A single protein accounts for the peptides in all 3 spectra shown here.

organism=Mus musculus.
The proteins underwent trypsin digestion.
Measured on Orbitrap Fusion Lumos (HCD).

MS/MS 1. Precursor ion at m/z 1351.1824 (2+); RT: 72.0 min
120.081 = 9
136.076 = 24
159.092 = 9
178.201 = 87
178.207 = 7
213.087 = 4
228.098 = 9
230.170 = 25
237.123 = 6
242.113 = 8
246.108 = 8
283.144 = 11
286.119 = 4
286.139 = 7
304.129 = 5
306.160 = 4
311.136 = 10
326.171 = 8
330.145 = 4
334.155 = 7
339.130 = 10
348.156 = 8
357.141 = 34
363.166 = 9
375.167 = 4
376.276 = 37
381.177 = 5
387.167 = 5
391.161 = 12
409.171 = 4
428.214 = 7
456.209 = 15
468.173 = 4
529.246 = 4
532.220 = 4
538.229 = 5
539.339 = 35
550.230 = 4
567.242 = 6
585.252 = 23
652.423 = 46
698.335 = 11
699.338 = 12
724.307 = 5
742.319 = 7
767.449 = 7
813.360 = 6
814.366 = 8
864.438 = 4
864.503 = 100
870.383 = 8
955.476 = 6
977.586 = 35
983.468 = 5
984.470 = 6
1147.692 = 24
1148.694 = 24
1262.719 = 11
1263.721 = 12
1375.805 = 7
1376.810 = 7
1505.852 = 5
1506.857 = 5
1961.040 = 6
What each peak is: 376.276 = y1, 539.339 = y2, 652.423 = y3, 767.449 = y4, 864.503 = y5, 977.586 = y6, 1147.692 = y8, 1262.719 = y9, 1375.805 = y10, 246.108 = b3, 409.171 = b4, 742.319 = b6, 228.098 = b3-H2O, 391.161 = b4-H2O, 538.229 = b5-H2O, 724.307 = b6-H2O, 381.177 = a4, 213.087 = PD internal, 242.113 = PGS internal, 283.144 = YF-CO internal, 286.139 = IDG internal, 306.160 = FW-CO internal, 311.136 = YF internal, 326.171 = LPD internal, 334.155 = FW internal, 357.141 = PGSD internal, 456.209 = PGSDV internal, 585.252 = PGSDVE internal, 120.081 = imm(F), 136.076 = imm(Y), 159.092 = imm(W), 230.170 = whole tag, 1148.694 = y8 isotope, 1263.721 = y9 isotope, 1376.810 = y10 isotope
Top hit: SGTYFWPGSDVEIDGILPDIYK(+229.16) (confidence 0.99)

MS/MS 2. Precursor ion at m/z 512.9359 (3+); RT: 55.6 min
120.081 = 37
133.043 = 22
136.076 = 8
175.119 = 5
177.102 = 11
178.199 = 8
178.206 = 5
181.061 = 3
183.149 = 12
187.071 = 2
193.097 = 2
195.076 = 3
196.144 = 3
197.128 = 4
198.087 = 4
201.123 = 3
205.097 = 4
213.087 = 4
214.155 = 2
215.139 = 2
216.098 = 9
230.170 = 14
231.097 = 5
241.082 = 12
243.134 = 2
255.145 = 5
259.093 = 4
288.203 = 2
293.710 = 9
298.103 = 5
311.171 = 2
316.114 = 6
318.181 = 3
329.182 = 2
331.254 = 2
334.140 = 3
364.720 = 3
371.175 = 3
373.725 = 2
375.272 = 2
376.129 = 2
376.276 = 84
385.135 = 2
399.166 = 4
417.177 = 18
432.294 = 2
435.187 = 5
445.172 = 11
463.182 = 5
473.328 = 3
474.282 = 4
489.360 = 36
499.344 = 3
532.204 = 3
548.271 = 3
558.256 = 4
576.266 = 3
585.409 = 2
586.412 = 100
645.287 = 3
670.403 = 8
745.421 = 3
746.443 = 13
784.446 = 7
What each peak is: 376.276 = y1, 489.360 = y2, 586.412 = y3, 293.710 = y3++, 746.443 = y4, 373.725 = y4++, 259.093 = b2, 316.114 = b3, 463.182 = b4, 576.266 = b5, 241.082 = b2-H2O, 298.103 = b3-H2O, 445.172 = b4-H2O, 558.256 = b5-H2O, 645.287 = b6-H2O, 231.097 = a2, 435.187 = a4, 548.271 = a5, 177.102 = GF-CO internal, 187.071 = EG internal, 198.087 = SQ-H2O internal, 201.123 = LS internal, 205.097 = GF internal, 216.098 = SQ internal, 311.171 = LSQ-H2O internal, 318.181 = GFL internal, 329.182 = LSQ internal, 334.140 = EGF internal, 371.175 = C(+57.02)PI internal, 376.129 = SQC(+57.02) internal, 120.081 = imm(F), 133.043 = imm(C(cam)), 230.170 = whole tag
Top hit: EEGFLSQC(+57.02)PIK(+229.16) (confidence 0.99)

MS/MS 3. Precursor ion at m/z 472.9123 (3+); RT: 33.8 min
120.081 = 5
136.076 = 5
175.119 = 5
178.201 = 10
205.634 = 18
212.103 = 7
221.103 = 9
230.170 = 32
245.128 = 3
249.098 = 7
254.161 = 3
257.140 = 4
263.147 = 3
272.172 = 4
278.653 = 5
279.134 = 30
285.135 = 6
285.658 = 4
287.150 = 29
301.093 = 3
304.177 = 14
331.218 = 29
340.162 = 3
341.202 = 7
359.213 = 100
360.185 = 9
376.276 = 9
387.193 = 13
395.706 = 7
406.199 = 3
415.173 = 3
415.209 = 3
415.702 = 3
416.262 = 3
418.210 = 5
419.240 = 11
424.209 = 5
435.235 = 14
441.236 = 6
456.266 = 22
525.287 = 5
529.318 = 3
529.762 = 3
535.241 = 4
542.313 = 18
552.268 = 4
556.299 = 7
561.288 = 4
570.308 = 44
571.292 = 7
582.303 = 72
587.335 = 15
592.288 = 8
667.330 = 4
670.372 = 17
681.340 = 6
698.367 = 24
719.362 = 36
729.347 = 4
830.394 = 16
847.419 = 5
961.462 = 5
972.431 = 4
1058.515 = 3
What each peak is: 279.134 = y2, 435.235 = y3, 582.303 = y4, 719.362 = y5, 360.185 = y5++, 847.419 = y6, 961.462 = y7, 1058.515 = y8, 529.762 = y8++, 359.213 = b1, 456.266 = b2, 570.308 = b3, 698.367 = b4, 830.394 = y6-NH3, 415.702 = y6-NH3++, 681.340 = b4-NH3, 561.288 = b7-NH3++, 331.218 = a1, 542.313 = a3, 670.372 = a4, 212.103 = PN internal, 254.161 = RP internal, 257.140 = HF-CO internal, 285.135 = HF internal, 304.177 = FR internal, 340.162 = PNQ internal, 441.236 = HFR internal, 120.081 = imm(F), 136.076 = imm(Y), 230.170 = whole tag
Top hit: (+229.16)-EPNQHFRPY (confidence 0.99)

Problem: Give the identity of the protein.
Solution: Ectonucleotide pyrophosphatase/phosphodiesterase family member 1 (Enpp1, P06802).

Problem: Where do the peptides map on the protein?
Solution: SGTYFWPGSDVEIDGILPDIYK (299-320), EPNQHFRPY (464-472), EEGFLSQCPIK (589-599).

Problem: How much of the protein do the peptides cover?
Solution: They cover 5% of the protein, 42 of its 906 residues.